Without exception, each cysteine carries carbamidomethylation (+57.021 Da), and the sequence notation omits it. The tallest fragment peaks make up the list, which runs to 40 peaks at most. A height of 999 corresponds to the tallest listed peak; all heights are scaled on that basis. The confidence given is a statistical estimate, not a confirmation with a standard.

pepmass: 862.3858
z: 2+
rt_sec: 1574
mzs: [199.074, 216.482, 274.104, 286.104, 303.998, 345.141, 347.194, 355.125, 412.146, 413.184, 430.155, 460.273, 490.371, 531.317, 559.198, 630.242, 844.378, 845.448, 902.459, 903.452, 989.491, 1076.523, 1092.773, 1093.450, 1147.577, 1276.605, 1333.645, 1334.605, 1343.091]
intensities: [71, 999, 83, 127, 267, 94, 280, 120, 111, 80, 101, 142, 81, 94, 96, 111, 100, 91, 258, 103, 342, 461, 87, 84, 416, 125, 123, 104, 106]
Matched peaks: 347.19 -> y3 +AEK | 460.27 -> y4 +L | 531.32 -> y5 +A | 845.45 -> y8 +DAQ | 902.46 -> y9 +G | 989.49 -> y10 +S | 1076.52 -> y11 +S | 1147.58 -> y12 +A | 1276.61 -> y13 +E | 1333.65 -> y14 +G | 199.07 -> b2-H2O | 286.10 -> b3-H2O | 430.16 -> b5-H2O | 559.20 -> b6-H2O | 630.24 -> b7-H2O | 274.10 -> int. SGE | 345.14 -> int. SGEA
Peptide: ESSSGEASSGDAQALAEK
Confidence: confident
Mods: none
Chemical formula: C67H110N20O33
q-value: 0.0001
From protein: Kinectin 1 (ktn1, E7F049)

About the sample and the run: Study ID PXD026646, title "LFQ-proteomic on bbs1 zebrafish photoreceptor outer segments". Organism(s): Danio rerio. Experimental condition: material: photoreceptor outer segments (retina); genotype: bbs1 knockout; time: adult, 5 months; extract: sucrose gradient enriched outer segments. Digestion enzyme: trypsin. Data were collected with HCD fragmentation on Q Exactive HF.